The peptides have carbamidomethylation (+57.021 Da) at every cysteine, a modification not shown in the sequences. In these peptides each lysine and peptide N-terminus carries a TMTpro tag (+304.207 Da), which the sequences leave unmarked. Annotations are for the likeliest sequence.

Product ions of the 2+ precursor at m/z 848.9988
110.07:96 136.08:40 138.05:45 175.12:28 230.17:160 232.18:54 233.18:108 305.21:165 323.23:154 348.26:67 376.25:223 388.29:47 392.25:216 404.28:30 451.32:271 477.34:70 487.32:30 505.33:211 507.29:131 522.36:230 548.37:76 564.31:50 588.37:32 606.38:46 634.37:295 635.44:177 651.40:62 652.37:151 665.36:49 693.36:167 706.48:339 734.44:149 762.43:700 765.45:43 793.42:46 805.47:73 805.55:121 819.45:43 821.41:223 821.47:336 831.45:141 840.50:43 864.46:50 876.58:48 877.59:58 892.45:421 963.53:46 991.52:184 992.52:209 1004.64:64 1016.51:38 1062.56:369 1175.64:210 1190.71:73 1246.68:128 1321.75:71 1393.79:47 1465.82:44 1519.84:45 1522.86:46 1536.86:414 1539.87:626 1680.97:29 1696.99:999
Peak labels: [(451.32, "y1 +K"), (522.36, "y2 +A"), (635.44, "y3 +L"), (706.48, "y4 +A"), (805.55, "y5 +V"), (876.58, "y6 +A"), (1004.64, "y7 +Q"), (1190.71, "y9 +GE"), (1321.75, "y10 +M"), (376.25, "b1 +A"), (507.29, "b2 +M"), (564.31, "b3 +G"), (693.36, "b4 +E"), (821.41, "b5 +Q"), (892.45, "b6 +A"), (991.52, "b7 +V"), (1062.56, "b8 +A"), (1175.64, "b9 +L"), (1246.68, "b10 +A"), (505.33, "y2-NH3"), (652.37, "y10-H2O^2+"), (348.26, "a1"), (665.36, "a4"), (793.42, "a5"), (864.46, "a6"), (963.53, "a7"), (1696.99, "parent"), (305.21, "tag ion"), (992.52, "b7 isotope")]
Best candidate: AMGEQAVALAK, very high, 99%
Mods: only the fixed ones
Molecular formula: C62[13C]14H131N15[15N]4O21S
Explained intensity: 55%
Bond coverage: 10 of 10
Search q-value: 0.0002
Species: Rattus norvegicus
Neutral mass: 1695.983 Da
Order taken from the database: none

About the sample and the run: The sample analysed here came from Rattus norvegicus. Conditions of this sample: material: hippocampus; time: aged (70 weeks old at start); tmt mix: ethanol gavage and water gavage rats; fraction: 6. The protease used was trypsin. MS/MS acquired on Q Exactive HF.